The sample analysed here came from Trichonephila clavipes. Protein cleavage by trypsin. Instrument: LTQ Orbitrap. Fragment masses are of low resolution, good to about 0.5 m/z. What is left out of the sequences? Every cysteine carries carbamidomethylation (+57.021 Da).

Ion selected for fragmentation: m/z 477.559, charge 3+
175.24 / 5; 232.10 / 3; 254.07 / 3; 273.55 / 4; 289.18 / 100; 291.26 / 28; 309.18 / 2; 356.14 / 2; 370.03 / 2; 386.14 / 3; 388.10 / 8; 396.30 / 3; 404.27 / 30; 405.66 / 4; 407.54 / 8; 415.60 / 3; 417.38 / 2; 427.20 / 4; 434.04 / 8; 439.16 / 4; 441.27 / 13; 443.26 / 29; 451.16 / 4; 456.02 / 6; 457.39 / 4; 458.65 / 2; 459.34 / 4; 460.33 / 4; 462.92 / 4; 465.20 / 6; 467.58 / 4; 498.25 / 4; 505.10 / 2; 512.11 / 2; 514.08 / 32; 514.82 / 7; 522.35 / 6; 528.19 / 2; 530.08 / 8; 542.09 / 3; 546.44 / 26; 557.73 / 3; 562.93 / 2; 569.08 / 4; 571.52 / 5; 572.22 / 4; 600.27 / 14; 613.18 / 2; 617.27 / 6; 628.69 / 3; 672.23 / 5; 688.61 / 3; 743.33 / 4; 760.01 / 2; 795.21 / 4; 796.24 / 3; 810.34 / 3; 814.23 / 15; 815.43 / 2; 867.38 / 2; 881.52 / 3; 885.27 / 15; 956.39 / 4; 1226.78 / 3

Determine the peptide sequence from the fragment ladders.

The neutral mass calculated from the precursor m/z 477.559 and charge 3+ is 1429.655 Da.

In the y series, reading runs from the C-terminus and begins at water plus a proton (19.018):
y1 175.24: +156.22 = R
y2 232.10: +56.86 = G
y3 289.18: +57.08 = G
y4 404.27: +115.09 = D
y6 546.44: +142.17 = tentatively A + A
y7 617.27: +70.83 = A
Spacing between the final y ion and MH+: 813.39 = a gap of unknown composition

From the N-terminus, the b series, with one proton (1.007) as its origin:
b(n) 388.10: +387.09 = a gap of unknown composition
b(n) 459.34: +71.24 = A
b(n) 530.08: +70.74 = A
b(n) 672.23: +142.15 = tentatively A + A
b(n) 743.33: +71.10 = A
b(n) 814.23: +70.90 = A
b(n) 885.27: +71.04 = A
b(n) 956.39: +71.12 = A

b 956.39 plus y 404.27 differs from the neutral mass plus two protons by 71.01 = A

From these steps alone: [gap 387.09]AA[gap 142.15]AAAAADGGR.

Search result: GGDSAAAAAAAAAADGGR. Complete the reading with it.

GGDSA weighs 387.139, for the gap of 387.09.
AA weighs 142.074, for the gap of 142.15.
Calculated mass 1429.655 Da; observed 1429.655 Da.

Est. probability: 90%
Also possible: GGESGAAAAAAAAADGGR	10%
Peak annotations for the first candidate: y1 (175.24) | y2 (232.10) | y3 (289.18) | y4-H2O (386.14) | b5 (388.10) | y4 (404.27) | b12-H2O++ (434.04) | b6-H2O (441.27) | b12++ (443.26) | y11++ (451.16) | b6 (459.34) | b14++ (514.08) | y13++ (522.35) | y6-H2O (528.19) | b7 (530.08) | y6 (546.44) | y14++ (557.73) | b16++ or y7-NH3 (600.27) | y7 (617.27) | b9 (672.23) | b10 (743.33) | b11 (814.23) | b11 isotope (815.43) | b12-H2O (867.38) | b12 (885.27) | b13 (956.39)